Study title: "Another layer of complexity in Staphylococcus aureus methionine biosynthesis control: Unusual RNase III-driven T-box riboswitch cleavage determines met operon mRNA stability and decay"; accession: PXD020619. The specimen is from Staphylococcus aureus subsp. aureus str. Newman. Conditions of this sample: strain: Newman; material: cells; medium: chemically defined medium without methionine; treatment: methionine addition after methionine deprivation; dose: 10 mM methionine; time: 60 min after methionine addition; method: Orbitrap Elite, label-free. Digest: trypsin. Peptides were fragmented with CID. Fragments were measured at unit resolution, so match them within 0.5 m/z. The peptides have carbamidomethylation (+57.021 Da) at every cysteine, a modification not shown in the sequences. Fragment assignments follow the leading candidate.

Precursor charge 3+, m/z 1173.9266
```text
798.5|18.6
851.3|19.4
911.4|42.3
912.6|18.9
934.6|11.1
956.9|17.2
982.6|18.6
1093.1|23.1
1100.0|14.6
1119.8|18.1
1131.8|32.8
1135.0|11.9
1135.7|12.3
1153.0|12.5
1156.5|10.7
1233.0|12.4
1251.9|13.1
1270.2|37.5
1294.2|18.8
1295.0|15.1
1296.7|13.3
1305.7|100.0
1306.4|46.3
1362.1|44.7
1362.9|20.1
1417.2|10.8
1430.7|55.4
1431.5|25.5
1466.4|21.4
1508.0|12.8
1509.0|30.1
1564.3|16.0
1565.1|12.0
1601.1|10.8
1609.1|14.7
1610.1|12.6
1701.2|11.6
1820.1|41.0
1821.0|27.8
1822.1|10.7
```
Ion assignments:
934.6 → y8
1609.1 → y14
1820.1 → y16
1100.0 → y20^2
1362.1 → y26^2
798.5 → b7
911.4 → b8
982.6 → b9
1251.9 → b12
1701.2 → b17
851.3 → b17^2
956.9 → b19^2
1417.2 → b27^2
1509.0 → b29-H2O^2
1610.1 → y14+i
1821.0 → y16+i
Best hit: LMVDMAHIAGLVAAGLHPNPVEYADFVTTTTHK
Confidence: 0.90
Mods: none; Intensity explained: 38%; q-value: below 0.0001; Taxon: Staphylococcus aureus; Order not shown by the fragments: L1-H7, G10-V12, A14-H17, P18-N19, P20-D25, F26-V27, T28-K33